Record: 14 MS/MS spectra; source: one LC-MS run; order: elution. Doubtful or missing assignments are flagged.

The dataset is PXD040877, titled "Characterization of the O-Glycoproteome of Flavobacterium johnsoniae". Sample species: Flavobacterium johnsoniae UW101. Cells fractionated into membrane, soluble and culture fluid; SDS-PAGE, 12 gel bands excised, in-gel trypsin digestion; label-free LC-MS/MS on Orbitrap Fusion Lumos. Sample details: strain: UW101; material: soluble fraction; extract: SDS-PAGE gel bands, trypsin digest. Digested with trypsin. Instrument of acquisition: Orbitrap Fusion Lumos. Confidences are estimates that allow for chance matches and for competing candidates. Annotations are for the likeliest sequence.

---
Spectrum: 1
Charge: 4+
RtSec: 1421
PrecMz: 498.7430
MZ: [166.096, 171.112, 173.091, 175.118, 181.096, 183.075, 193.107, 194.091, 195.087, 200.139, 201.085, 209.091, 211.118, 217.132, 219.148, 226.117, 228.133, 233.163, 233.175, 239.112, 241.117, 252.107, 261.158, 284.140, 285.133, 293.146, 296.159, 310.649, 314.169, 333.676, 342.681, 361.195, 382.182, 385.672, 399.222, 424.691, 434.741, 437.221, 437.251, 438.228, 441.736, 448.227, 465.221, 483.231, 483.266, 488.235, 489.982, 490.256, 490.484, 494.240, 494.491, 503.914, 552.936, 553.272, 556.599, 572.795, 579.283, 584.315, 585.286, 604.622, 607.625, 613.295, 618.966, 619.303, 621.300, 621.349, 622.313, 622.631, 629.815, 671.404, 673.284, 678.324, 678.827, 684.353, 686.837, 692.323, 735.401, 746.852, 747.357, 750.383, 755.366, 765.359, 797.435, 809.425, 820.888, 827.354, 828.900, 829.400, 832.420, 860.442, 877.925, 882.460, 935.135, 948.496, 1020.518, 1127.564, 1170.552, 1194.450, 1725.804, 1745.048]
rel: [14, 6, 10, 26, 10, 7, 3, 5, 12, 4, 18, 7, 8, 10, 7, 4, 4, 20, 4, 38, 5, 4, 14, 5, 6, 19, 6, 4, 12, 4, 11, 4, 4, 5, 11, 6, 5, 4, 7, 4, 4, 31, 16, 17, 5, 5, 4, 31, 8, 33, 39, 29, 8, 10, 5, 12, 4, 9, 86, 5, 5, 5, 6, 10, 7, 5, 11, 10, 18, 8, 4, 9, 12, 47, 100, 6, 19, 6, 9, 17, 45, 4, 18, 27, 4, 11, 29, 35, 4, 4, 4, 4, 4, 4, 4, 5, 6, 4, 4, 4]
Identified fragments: none
Sequence: none found

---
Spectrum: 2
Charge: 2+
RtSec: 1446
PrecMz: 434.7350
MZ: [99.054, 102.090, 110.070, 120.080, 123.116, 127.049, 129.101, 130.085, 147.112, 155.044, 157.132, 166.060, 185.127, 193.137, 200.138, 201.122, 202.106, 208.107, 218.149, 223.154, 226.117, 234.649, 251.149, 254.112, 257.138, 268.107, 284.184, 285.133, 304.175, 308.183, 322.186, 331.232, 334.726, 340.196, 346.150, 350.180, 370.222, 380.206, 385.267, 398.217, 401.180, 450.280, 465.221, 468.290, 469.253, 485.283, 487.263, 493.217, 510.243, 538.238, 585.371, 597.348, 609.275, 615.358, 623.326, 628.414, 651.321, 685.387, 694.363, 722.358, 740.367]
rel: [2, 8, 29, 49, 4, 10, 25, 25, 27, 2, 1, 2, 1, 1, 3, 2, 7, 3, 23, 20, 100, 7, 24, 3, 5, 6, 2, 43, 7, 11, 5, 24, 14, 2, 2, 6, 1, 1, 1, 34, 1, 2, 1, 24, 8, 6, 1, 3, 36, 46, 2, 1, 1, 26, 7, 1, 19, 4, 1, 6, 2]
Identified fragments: 110.070: immonium H, 120.080: immonium F, 127.049: a2, 129.101: y1-H2O, 130.085: y1-NH3, 147.112: y1, 155.044: b2, 157.132: int IA-CO, 185.127: int IA, 200.138: y2-H2O, 201.122: y2-NH3, 218.149: y2, 223.154: int HI-CO, 226.117: a3, 234.649: y4++, 251.149: int HI, 254.112: b3, 257.138: int FH-CO, 285.133: int FH, 308.183: y5++, 322.186: int HIA, 331.232: y3, 398.217: int FHI, 401.180: b4, 450.280: y4-H2O, 468.290: y4, 469.253: int FHIA, 510.243: a5, 538.238: b5, 615.358: y5, 623.326: a6, 651.321: b6, 694.363: a7, 722.358: b7
Sequence: D[-18.0106]GVFHIAK (85%)

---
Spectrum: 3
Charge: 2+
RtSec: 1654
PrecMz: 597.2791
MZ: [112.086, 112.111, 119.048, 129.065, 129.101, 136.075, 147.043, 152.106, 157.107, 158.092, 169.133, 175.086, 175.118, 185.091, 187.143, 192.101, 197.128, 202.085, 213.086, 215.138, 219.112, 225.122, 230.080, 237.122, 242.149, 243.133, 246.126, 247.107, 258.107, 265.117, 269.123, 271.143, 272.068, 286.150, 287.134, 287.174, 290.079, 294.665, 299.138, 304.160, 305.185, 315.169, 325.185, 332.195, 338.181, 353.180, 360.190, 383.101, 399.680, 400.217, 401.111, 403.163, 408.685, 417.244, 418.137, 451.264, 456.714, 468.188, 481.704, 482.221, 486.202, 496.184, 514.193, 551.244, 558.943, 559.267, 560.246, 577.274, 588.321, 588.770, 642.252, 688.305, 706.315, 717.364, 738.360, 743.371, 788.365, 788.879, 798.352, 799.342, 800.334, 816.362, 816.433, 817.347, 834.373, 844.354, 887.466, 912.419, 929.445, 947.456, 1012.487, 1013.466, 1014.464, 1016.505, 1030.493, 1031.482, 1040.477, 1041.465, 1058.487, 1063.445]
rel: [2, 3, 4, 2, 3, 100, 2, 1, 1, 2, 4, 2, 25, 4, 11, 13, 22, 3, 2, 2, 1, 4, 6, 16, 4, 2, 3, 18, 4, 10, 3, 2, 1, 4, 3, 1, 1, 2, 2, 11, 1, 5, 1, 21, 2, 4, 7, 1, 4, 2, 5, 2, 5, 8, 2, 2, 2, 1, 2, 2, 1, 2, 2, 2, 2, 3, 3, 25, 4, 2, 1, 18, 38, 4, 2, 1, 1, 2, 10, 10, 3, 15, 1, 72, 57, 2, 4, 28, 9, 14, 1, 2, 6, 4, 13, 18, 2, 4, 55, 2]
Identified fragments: 112.086: immonium R-NH3, 136.075: immonium Y, 157.107: y1-H2O, 158.092: y1-NH3, 169.133: int T[-18.0106]I-CO, 175.118: y1, 197.128: int T[-18.0106]I, 215.138: int IE-CO, 219.112: a2, 225.122: int IE-H2O, 242.149: int IQ, 243.133: int IE, 247.107: b2, 258.107: int QE, 272.068: int EC[+57.0215]-H2O, 286.150: y2-H2O, 287.134: y2-NH3, 290.079: int EC[+57.0215], 304.160: y2, 325.185: int T[-18.0106]IQ, 332.195: a3, 360.190: b3, 400.217: y3-NH3, 403.163: int EC[+57.0215]I, 408.685: y6-H2O++, 417.244: y3, 418.137: int QEC[+57.0215], 559.267: y4-H2O, 560.246: y4-NH3, 577.274: y4, 588.770: precursor-NH3++, 688.305: y5-H2O, 706.315: y5, 816.362: y6-H2O, 817.347: y6-NH3, 834.373: y6, 929.445: y7-H2O, 947.456: y7, 1012.487: y8-H2O, 1013.466: y8-NH3, 1030.493: y8
Sequence: YT[-18.0106]IQEC[+57.0215]IER (60%); alternatively YTIQE[-18.0106]C[+57.0215]IER (15%)

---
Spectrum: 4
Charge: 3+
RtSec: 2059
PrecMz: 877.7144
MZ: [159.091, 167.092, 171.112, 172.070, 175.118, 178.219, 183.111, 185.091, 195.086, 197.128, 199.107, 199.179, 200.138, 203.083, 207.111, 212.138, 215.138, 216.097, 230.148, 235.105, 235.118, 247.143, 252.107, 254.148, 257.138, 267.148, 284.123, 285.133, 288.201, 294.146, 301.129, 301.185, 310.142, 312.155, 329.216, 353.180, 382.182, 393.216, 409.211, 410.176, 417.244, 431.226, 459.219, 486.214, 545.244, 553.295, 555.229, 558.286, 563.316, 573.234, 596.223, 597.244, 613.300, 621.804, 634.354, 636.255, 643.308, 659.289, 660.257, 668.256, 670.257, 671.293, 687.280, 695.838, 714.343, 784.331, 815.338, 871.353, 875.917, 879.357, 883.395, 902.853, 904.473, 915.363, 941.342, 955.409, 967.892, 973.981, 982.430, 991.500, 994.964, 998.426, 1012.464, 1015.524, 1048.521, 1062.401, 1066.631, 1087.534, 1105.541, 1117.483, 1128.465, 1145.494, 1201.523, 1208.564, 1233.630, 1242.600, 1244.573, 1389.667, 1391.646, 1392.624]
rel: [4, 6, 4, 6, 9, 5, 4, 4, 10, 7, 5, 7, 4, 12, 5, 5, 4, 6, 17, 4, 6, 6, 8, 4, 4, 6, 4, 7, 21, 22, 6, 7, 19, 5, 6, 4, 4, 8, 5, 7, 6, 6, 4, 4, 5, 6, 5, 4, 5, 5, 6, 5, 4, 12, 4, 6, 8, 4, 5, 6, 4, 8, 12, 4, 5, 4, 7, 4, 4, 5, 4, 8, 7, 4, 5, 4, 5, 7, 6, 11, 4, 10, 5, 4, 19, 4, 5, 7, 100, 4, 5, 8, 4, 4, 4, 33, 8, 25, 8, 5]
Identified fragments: none
Sequence: no peptide assigned

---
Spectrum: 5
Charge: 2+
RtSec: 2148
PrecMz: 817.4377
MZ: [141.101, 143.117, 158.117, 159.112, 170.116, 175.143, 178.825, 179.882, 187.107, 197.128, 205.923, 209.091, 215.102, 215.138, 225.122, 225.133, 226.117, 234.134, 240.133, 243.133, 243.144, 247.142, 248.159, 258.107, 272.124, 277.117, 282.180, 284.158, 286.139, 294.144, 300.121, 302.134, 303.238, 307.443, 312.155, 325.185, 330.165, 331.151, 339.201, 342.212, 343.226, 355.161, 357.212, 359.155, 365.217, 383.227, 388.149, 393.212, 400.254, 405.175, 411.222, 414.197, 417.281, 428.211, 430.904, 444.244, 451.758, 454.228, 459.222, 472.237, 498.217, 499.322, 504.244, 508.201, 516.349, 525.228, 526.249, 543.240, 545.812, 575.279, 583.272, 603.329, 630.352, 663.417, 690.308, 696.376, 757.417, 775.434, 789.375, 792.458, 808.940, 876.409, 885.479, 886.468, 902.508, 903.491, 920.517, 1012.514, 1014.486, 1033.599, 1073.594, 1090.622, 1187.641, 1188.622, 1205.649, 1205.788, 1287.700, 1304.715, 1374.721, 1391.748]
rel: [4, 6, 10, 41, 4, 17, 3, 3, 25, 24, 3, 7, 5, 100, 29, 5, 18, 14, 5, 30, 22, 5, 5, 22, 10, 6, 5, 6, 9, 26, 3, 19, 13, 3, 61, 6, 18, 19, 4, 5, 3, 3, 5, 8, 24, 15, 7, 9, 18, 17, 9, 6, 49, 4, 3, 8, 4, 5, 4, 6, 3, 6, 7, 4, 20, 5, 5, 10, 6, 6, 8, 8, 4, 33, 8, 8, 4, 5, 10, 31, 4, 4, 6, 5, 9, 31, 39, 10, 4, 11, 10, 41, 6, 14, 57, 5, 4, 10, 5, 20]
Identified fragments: 158.117: y1-NH3, 159.112: int SV-CO, 175.143: y1, 187.107: int SV, 215.102: int VD, 215.138: a2, 225.122: b2-H2O, 243.133: b2, 243.144: int NK, 247.142: int FV, 258.107: int QE, 272.124: int VDG, 277.117: int EF, 286.139: int DGI, 302.134: int SVD, 303.238: y2, 312.155: b3-H2O, 330.165: b3, 342.212: int VNK, 359.155: int SVDG, 400.254: y3-NH3, 405.175: int QEF, 411.222: b4-H2O, 414.197: int DGIQ, 417.281: y3, 428.211: int GIQE, 451.758: y7-H2O++, 499.322: y4-NH3, 504.244: int QEFV, 516.349: y4, 526.249: b5-H2O, 545.812: y9++, 583.272: b6-H2O, 603.329: y10++, 663.417: y5, 696.376: y12++, 775.434: y6-NH3, 792.458: y6, 902.508: y7-H2O, 903.491: y7-NH3, 920.517: y7, 1033.599: y8, 1073.594: y9-NH3, 1090.622: y9, 1187.641: y10-H2O, 1188.622: y10-NH3, 1205.649: y10, 1287.700: y11-NH3, 1304.715: y11, 1374.721: y12-NH3, 1391.748: y12
Sequence: ELSVDGIQEFVNKK[+28.0313] (90%)

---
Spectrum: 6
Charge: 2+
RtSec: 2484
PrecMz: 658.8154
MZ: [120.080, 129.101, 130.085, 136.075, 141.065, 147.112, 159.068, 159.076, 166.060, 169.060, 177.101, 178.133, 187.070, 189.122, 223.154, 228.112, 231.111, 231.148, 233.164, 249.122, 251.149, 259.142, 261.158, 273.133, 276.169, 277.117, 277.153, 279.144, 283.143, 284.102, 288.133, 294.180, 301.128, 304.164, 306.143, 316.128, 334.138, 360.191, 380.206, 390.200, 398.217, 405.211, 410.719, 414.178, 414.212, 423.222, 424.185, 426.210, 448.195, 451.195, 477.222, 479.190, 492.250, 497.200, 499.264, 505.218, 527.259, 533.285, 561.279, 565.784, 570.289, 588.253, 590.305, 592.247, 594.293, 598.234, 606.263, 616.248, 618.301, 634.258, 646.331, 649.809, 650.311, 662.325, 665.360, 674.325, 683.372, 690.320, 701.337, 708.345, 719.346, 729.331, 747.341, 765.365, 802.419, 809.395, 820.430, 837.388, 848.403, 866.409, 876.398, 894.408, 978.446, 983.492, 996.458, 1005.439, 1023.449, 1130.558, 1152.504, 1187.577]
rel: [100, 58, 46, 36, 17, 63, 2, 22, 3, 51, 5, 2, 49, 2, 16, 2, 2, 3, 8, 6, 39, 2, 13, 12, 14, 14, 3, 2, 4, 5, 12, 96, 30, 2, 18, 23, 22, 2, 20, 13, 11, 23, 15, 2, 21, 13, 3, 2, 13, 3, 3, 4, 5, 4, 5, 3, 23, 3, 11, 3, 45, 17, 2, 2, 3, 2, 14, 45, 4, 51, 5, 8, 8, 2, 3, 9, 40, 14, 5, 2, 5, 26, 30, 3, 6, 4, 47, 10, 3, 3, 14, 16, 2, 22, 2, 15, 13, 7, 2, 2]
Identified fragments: 120.080: immonium F, 129.101: y1-H2O, 130.085: y1-NH3, 136.075: immonium Y, 147.112: y1, 159.076: a2, 169.060: b2-H2O, 187.070: b2, 223.154: int HL-CO, 233.164: int LF-CO, 249.122: int FE-CO, 251.149: int HL, 261.158: int LF, 273.133: int YH-CO, 276.169: y2-H2O, 277.117: int FE, 277.153: y2-NH3, 294.180: y2, 301.128: int YH, 306.143: a3, 316.128: b3-H2O, 334.138: b3, 390.200: int LFE, 398.217: int HLF, 405.211: y3-H2O, 410.719: y6++, 414.212: int YHL, 423.222: y3, 424.185: int FEF, 448.195: int FYH, 479.190: b4-H2O, 492.250: y7++, 497.200: b4, 505.218: int GFYH, 527.259: int HLFE, 561.279: int FYHL, 565.784: y8++, 570.289: y4, 594.293: y9++, 606.263: a5, 616.248: b5-H2O, 634.258: b5, 649.809: precursor-H2O++, 650.311: precursor-H2O++ isotope, 665.360: y5-H2O, 683.372: y5, 719.346: a6, 729.331: b6-H2O, 747.341: b6, 802.419: y6-H2O, 820.430: y6, 866.409: a7, 876.398: b7-H2O, 894.408: b7, 983.492: y7, 1005.439: b8-H2O, 1023.449: b8, 1130.558: y8, 1152.504: b9-H2O, 1187.577: y9
Sequence: [+42.0106]-SGFYHLFEFK (90%)

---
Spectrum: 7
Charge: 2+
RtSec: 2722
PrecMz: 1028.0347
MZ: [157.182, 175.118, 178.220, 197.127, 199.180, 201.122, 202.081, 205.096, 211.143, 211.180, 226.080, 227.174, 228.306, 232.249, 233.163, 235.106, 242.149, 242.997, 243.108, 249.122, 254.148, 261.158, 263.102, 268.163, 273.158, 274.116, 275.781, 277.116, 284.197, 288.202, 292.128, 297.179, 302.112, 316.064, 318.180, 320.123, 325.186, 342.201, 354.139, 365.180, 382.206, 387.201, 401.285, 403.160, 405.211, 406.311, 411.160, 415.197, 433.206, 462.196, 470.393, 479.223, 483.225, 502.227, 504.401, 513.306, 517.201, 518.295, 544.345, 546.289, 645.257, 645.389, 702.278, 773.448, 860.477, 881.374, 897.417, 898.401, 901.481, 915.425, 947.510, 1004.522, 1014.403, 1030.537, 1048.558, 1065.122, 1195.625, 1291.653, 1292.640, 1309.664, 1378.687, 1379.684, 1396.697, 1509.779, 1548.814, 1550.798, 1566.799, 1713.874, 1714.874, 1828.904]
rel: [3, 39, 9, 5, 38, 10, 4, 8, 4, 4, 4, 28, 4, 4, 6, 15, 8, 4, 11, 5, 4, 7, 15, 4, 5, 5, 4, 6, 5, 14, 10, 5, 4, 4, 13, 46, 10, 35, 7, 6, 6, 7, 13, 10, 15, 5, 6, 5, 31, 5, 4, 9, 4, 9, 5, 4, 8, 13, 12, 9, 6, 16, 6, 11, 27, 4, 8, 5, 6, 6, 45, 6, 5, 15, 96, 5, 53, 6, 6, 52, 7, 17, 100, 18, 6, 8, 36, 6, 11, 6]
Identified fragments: 175.118: y1, 199.180: a2, 201.122: int LS, 202.081: int SN, 205.096: int FG, 227.174: b2, 235.106: int DF-CO, 249.122: int FT, 263.102: int DF, 288.202: y2, 318.180: int FGL, 320.123: int DFG, 342.201: b3, 401.285: y3, 405.211: int FGLS, 433.206: int LDFG, 518.295: a5, 544.345: y4, 546.289: b5, 645.389: y5, 773.448: y6, 860.477: y7, 947.510: y8, 1048.558: y9, 1195.625: y10, 1291.653: y11-H2O, 1292.640: y11-NH3, 1309.664: y11, 1378.687: y12-H2O, 1379.684: y12-NH3, 1396.697: y12, 1509.779: y13, 1566.799: y14, 1713.874: y15, 1714.874: y15 isotope, 1828.904: y16
Sequence: ILDFGLSNFTSSQTE[+14.0157]LIR (90%)

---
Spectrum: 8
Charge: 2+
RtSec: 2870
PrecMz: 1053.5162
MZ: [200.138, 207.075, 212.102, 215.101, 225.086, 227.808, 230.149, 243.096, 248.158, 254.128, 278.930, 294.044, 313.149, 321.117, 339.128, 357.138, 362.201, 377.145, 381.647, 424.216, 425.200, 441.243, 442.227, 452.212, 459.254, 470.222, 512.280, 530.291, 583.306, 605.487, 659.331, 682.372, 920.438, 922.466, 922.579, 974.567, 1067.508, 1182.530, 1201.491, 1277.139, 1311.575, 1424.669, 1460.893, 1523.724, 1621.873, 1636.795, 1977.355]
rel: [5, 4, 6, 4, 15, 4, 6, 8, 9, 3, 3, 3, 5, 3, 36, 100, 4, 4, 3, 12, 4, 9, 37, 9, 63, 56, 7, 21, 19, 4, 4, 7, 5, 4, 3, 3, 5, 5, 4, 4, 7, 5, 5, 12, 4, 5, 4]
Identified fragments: 212.102: int PN, 215.101: a2, 225.086: b2-H2O, 230.149: y2-H2O, 243.096: b2, 248.158: y2, 313.149: int PNT, 339.128: b3-H2O, 357.138: b3, 362.201: y3, 377.145: int DFN, 441.243: y4-H2O, 442.227: y4-NH3, 452.212: b4-H2O, 459.254: y4, 470.222: b4, 512.280: y5-H2O, 530.291: y5, 583.306: b5, 659.331: y6, 682.372: b6, 920.438: y8, 1067.508: y9, 1182.530: y10, 1311.575: y11, 1424.669: y12, 1523.724: y13, 1636.795: y14
Sequence: [+26.0157]-ESNIIVLEDFNFEAPNTK (90%)

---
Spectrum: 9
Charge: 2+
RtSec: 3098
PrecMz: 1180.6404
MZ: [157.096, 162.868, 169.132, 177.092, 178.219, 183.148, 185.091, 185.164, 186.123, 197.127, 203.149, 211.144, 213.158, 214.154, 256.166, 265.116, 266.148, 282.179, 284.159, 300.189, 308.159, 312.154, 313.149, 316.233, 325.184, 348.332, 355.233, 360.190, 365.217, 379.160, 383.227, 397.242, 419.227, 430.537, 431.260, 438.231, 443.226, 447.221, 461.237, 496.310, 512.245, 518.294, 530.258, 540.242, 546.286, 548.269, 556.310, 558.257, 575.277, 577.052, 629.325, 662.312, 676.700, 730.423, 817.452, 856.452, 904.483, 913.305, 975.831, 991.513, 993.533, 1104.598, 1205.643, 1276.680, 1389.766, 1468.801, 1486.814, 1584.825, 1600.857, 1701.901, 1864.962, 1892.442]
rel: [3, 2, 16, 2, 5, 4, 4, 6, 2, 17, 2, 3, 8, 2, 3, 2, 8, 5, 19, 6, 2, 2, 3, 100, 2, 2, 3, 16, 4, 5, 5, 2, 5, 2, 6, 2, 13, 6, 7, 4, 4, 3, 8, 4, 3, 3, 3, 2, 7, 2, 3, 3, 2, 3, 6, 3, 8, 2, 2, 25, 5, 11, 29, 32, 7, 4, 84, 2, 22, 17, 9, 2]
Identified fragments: 157.096: int SP-CO, 169.132: int PV-CO, 183.148: int PI-CO, 185.091: int SP, 185.164: a2, 186.123: y1-NH3, 197.127: int PV, 203.149: y1, 211.144: int PI, 213.158: b2, 265.116: int YT, 266.148: int VSP-H2O, 282.179: b3-H2O, 284.159: int VSP, 300.189: b3, 313.149: int TNP, 316.233: y2, 325.184: int NPI, 360.190: int PVY, 379.160: int YTN, 383.227: int VSPV, 397.242: b4, 431.260: y3, 447.221: int SPVY, 461.237: int PVYT, 496.310: b5, 575.277: int PVYTN, 730.423: y5, 817.452: y6, 856.452: b8-H2O, 904.483: y7, 991.513: y8, 1104.598: y9, 1205.643: y10, 1276.680: y11, 1389.766: y12, 1468.801: y13-H2O, 1486.814: y13, 1600.857: y14, 1701.901: y15, 1864.962: y16
Sequence: IVSPVYTNPIATISSSWLDIR[+28.0313] (90%)

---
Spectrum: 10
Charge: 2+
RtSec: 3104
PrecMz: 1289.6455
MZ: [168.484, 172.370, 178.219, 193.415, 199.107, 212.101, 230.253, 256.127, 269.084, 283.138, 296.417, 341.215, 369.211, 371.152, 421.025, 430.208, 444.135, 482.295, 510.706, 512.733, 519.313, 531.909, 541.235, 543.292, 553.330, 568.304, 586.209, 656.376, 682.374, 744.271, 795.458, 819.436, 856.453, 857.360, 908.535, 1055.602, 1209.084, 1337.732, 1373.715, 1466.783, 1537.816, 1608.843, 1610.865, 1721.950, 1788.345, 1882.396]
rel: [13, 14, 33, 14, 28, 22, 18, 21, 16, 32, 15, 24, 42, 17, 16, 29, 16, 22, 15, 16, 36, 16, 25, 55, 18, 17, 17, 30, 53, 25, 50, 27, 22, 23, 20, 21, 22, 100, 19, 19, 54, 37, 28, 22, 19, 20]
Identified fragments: 256.127: int PTG, 283.138: int PNA, 369.211: int PTGL, 430.208: int PNAF, 482.295: int PTGLL, 519.313: y5, 543.292: int PNAFI, 553.330: int PTGLLA, 586.209: b6, 656.376: int PNAFIL, 682.374: y6, 744.271: b8, 795.458: y7, 857.360: b9, 908.535: y8, 1055.602: y9, 1337.732: y12, 1466.783: y13, 1537.816: y14, 1608.843: y15, 1721.950: y16
Sequence: DSN[+0.9840]GNPTGLLAAEPNAFILYSTLAK (75%); alternatively DSNGN[+0.9840]PTGLLAAEPNAFILYSTLAK (15%)

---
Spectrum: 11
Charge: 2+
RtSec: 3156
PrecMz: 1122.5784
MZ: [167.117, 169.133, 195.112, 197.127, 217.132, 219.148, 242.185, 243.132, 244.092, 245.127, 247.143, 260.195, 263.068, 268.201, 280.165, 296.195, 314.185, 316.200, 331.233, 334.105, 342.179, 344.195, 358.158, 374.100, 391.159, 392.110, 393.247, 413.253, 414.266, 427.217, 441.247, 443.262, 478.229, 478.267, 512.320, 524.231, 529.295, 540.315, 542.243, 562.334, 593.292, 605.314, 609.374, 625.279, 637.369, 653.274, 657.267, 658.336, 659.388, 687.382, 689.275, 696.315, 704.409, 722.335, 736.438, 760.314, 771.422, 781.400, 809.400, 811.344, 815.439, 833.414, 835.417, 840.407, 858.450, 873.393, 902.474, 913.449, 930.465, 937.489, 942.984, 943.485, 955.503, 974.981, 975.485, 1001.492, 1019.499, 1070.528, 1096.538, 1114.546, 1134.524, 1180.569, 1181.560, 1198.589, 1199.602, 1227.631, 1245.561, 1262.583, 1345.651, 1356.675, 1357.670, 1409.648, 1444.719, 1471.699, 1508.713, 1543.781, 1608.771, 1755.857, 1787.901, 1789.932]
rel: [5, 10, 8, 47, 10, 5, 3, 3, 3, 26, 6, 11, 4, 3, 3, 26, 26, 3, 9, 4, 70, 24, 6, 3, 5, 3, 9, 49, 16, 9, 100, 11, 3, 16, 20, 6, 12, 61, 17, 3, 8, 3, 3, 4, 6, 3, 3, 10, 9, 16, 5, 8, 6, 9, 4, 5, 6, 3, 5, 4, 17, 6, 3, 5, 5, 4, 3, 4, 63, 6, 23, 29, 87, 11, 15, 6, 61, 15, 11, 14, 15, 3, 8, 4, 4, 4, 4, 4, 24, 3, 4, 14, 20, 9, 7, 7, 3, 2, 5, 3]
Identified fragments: 169.133: a2, 197.127: b2, 242.185: y2-H2O, 260.195: y2, 268.201: a3, 296.195: b3, 331.233: y3, 334.105: int DM[+15.9949]A, 342.179: int PPF, 344.195: int PFV, 358.158: int LED, 374.100: int EDM[+15.9949]-H2O, 391.159: int FQD, 392.110: int EDM[+15.9949], 393.247: b4, 414.266: y4-CH4SO, 427.217: int PSLE, 441.247: int VPPF, 443.262: int PFVV, 478.267: y4, 529.295: y5-CH4SO, 540.315: int PPFVV, 542.243: int PSLED, 593.292: y5, 609.374: a6, 637.369: b6, 658.336: y6-CH4SO, 687.382: int PPFVVF, 689.275: int PSLEDM[+15.9949], 722.335: y6, 736.438: b7, 771.422: y7-CH4SO, 835.417: y7, 858.450: y8-CH4SO, 942.984: y17-CH4SO++, 943.485: y17-CH4SO++ isotope, 955.503: y9-CH4SO, 974.981: y17++, 975.485: y17++ isotope, 1001.492: y9-H2O, 1019.499: y9, 1070.528: y10-CH4SO, 1134.524: y10, 1198.589: y11-CH4SO, 1199.602: y11-CH4SO isotope, 1245.561: y11-NH3, 1262.583: y11, 1345.651: y12-CH4SO, 1409.648: y12, 1444.719: y13-CH4SO, 1508.713: y13, 1543.781: y14-CH4SO, 1787.901: y16-CH4SO
Sequence: [+26.0157]-LGVPPFVVFQDPSLEDM[+15.9949]ALK (90%)

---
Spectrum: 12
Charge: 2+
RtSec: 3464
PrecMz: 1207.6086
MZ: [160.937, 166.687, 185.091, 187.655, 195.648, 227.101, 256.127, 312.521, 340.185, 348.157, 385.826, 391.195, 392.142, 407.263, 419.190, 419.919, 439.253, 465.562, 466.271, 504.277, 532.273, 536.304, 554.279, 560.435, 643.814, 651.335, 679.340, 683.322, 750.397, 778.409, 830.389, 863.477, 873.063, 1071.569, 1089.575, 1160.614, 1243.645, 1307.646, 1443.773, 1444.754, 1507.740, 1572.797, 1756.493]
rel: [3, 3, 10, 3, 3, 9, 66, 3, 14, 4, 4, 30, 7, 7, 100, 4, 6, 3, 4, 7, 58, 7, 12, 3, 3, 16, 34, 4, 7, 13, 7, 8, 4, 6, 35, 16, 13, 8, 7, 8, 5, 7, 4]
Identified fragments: 185.091: b2, 227.101: int PE, 256.127: b3, 340.185: int PEL, 348.157: int SIM[+15.9949], 391.195: a4, 392.142: int DEF, 407.263: y3, 419.190: b4, 439.253: int PELV, 504.277: a5, 532.273: b5, 536.304: y4, 554.279: int PELVD, 651.335: y5, 679.340: b6, 683.322: int PELVDE, 750.397: y6, 778.409: b7, 863.477: y7, 1071.569: y9-H2O, 1089.575: y9, 1160.614: y10, 1243.645: y11-CH4SO, 1307.646: y11, 1572.797: y14-CH4SO
Sequence: [+26.0157]-TGAYIFVESIM[+15.9949]APELVDEFLK (90%)

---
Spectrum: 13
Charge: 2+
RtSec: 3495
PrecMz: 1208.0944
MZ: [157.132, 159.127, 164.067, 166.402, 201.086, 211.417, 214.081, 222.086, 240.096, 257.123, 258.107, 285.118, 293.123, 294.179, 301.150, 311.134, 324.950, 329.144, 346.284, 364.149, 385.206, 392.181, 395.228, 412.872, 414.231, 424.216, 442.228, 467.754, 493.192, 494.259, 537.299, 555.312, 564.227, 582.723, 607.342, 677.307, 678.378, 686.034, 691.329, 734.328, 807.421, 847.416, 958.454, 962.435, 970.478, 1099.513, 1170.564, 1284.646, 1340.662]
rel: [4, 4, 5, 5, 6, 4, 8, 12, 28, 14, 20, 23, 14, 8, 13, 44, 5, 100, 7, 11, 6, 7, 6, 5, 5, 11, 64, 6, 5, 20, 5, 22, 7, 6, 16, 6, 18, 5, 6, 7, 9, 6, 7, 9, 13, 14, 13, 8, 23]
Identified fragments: 201.086: int AE, 240.096: b2-H2O, 258.107: b2, 294.179: y2, 301.150: a3, 311.134: b3-H2O, 329.144: b3, 364.149: int AEY, 385.206: int AIEA, 392.181: int LYD, 414.231: a4, 424.216: b4-H2O, 442.228: b4, 493.192: int AEYE, 494.259: y4, 537.299: b5-H2O, 555.312: b5, 607.342: y5, 678.378: y6, 807.421: y7, 962.435: b8, 970.478: y8, 1170.564: y10, 1340.662: y12
Sequence: [+42.0106]-NTAILYDELGLAEYEAIEAFK (90%)

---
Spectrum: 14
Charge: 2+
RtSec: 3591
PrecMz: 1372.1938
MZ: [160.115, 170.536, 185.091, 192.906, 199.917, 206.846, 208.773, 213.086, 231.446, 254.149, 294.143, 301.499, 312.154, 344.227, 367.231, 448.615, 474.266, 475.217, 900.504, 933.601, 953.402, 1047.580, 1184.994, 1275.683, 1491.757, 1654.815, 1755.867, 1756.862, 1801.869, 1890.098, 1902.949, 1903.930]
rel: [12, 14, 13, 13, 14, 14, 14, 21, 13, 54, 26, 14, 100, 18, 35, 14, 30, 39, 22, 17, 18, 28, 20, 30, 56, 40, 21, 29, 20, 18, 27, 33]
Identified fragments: 185.091: a2, 213.086: b2, 254.149: int PGV, 294.143: b3-H2O, 312.154: b3, 367.231: int PGVL, 474.266: y4, 475.217: b4, 900.504: y8, 1047.580: y9, 1275.683: y11, 1491.757: y13, 1654.815: y14, 1755.867: y15, 1756.862: y15 isotope, 1902.949: y16
Sequence: DPVYPGVLFTYSEVEFLLAEAAER[+28.0313] (35%)